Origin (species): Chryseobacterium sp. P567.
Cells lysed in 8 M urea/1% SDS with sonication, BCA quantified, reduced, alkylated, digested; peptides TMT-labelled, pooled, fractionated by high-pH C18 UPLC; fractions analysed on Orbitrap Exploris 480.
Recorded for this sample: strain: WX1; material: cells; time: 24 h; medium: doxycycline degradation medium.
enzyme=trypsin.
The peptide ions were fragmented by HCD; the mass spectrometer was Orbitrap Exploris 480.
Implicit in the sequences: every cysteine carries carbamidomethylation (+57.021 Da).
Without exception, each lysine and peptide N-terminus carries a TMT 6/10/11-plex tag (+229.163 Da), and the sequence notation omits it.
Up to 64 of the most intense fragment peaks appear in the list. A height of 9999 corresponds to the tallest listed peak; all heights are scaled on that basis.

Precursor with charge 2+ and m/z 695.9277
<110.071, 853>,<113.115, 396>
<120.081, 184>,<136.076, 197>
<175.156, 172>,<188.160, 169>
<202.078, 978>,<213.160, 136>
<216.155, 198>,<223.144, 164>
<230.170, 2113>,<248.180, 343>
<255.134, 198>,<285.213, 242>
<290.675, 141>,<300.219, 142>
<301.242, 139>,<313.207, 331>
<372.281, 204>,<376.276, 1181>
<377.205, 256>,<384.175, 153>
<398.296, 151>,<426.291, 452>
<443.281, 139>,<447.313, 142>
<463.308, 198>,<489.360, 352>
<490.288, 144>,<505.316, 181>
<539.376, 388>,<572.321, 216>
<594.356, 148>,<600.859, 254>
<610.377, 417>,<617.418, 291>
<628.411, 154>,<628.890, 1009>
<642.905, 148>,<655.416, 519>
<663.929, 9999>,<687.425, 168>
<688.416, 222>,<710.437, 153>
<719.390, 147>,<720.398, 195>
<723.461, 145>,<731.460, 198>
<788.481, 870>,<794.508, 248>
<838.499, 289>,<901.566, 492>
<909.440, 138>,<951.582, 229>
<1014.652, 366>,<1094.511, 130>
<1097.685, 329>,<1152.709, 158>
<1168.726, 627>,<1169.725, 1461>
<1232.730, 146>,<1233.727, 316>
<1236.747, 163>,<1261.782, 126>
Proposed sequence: M[Oxidation]LLGNQLK
Estimated confidence: high, 90%
PTMs: oxidation on M1 | Cleavages seen: 7 of 7 | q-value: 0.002 | Order not shown by the fragments: none
Fragment ions: {"230.170": "intact tag", "376.276": "y(1)", "377.205": "b(1)", "426.291": "b(2)-CH4SO", "489.360": "y(2)", "490.288": "b(2)", "539.376": "b(3)-CH4SO", "617.418": "y(3)", "663.929": "parent-CH4SO++", "710.437": "b(5)-CH4SO", "731.460": "y(4)", "788.481": "y(5)", "838.499": "b(6)-CH4SO", "901.566": "y(6)", "951.582": "b(7)-CH4SO", "1014.652": "y(7)"}